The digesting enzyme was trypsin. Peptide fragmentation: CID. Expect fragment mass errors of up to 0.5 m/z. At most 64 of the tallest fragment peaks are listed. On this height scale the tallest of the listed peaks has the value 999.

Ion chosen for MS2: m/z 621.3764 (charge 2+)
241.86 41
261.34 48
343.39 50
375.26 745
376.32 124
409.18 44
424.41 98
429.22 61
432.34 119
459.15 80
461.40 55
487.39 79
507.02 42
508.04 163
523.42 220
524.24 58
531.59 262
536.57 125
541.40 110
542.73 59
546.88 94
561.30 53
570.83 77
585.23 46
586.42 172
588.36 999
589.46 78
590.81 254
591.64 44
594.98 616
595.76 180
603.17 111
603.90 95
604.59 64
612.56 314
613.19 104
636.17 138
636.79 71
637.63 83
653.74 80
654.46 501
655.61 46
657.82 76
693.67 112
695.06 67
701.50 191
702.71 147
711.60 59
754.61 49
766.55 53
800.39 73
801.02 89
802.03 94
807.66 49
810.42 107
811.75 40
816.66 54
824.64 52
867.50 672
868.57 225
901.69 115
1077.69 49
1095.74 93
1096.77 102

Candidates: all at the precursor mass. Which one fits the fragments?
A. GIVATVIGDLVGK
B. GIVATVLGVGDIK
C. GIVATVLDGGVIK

Best fit: B

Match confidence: 0.99
Assignments:
mz,ion
375.26,y3
376.32,y3 isotope
424.41,b5-H2O
432.34,y4
523.42,b6-H2O
524.24,b6-H2O isotope
536.57,y11++
541.40,b6
588.36,y6
589.46,y6 isotope
612.56,parent-H2O++
654.46,b7
655.61,b7 isotope
701.50,y7
711.60,b8
810.42,b9
867.50,b10
868.57,b10 isotope
901.69,y9
1077.69,b12-H2O
1095.74,b12